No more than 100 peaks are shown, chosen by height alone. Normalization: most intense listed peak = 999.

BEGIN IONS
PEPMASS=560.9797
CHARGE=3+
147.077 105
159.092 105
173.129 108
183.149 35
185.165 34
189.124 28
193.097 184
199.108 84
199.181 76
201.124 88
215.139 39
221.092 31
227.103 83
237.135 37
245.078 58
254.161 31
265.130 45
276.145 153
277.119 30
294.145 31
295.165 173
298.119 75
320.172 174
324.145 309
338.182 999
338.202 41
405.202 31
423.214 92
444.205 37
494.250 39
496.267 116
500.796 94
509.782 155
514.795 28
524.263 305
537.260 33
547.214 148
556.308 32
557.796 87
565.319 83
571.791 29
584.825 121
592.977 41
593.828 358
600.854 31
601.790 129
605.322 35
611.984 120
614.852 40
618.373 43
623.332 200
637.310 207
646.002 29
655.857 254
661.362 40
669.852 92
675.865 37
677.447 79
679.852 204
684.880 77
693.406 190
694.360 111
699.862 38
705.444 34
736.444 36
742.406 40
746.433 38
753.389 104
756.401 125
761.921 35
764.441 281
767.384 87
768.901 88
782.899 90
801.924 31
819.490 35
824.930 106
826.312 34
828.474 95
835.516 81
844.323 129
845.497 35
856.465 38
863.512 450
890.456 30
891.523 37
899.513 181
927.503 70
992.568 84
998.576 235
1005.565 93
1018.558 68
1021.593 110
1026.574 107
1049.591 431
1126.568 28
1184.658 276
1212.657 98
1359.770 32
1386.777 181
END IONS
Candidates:
1) TVHWVAPRAPITGYI (prob. 99%)
Molecular formula: C80H121N21O19; Calculated monoisotopic mass: 1679.9148 Da; Error: +1.5 ppm; Intensity explained: 28%; Bond coverage: 8 of 14; Protein: Fibronectin (Fn1, P11276); Protein's organism: Mus musculus; Precursor neutral mass: 1679.917 Da; Residues the ladder does not order: T1-V2, P7-A9, P10-I11, T12-G13, Y14-I15
Peak annotations: imm(W) at 159.09; a2 at 173.13; b2 at 201.12; y2 at 295.17; b3-H2O at 320.17; b3 at 338.18; VHW internal at 423.21; HWVA internal at 494.25; a4 at 496.27; b9^2 at 509.78; b4 at 524.26; b5-H2O at 605.32; b11^2 at 614.85; b5 at 623.33; b13-H2O^2 at 684.88; b6 at 694.36; b9 at 1018.56; b13 at 1386.78

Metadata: Which protease was used? None; the peptides were measured undigested. These spectra were measured on Q Exactive.